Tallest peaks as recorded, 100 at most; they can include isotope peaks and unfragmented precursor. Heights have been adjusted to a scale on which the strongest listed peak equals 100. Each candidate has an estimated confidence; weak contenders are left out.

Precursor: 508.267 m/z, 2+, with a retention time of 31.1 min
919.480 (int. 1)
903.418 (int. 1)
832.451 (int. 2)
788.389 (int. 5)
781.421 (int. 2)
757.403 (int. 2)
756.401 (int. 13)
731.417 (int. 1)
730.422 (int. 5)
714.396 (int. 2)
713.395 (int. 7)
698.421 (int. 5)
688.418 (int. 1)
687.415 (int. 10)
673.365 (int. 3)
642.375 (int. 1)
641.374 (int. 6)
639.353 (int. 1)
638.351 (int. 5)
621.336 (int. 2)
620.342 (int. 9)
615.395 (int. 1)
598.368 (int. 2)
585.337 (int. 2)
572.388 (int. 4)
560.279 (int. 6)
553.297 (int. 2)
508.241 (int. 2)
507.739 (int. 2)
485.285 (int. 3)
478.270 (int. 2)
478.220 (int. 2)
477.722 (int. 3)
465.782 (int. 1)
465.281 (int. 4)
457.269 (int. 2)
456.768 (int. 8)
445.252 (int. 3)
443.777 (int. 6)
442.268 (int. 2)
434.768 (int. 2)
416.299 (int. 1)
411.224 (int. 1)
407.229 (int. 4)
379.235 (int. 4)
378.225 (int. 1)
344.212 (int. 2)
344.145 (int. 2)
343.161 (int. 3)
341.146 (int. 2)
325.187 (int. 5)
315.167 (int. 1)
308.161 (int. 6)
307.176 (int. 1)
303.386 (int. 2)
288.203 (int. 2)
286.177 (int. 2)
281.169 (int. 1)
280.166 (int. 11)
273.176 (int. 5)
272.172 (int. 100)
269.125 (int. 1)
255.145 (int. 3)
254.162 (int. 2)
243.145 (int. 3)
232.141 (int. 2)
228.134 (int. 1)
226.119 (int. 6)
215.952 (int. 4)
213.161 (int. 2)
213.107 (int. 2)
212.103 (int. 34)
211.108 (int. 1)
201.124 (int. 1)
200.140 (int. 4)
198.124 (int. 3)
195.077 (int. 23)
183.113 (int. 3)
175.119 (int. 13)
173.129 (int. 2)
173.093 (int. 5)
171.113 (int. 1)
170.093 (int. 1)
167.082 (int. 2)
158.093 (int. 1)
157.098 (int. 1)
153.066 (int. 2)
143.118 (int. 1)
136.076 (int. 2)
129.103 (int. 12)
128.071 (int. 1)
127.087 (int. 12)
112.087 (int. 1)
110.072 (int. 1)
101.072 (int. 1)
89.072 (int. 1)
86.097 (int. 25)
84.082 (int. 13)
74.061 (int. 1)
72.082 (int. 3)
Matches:
#1 LNDIDNVGR, 75%
#2 none of these, 25%
Measured neutral mass: 1014.519 Da
Peak annotations:
* 72.082 = imm(V)
* 86.097 = imm(L/I)
* 112.087 = imm(R-NH3)
* 158.093 = y1-NH3
* 175.119 = y1
* 200.140 = a2
* 211.108 = b2-NH3
* 228.134 = b2
* 232.141 = y2
* 315.167 = a3
* 343.161 = b3
* 445.252 = y4
* 560.279 = y5
* 673.365 = y6
* 788.389 = y7

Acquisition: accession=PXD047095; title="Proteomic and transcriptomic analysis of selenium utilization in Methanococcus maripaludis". Species of origin: Methanococcus maripaludis. Recorded for this sample: strain: JJ (DSM 2067); genome: CP026606; material: cells; medium: McSe medium. The digest was prepared with trypsin. Note that the data were acquired on Q Exactive with HCD fragmentation.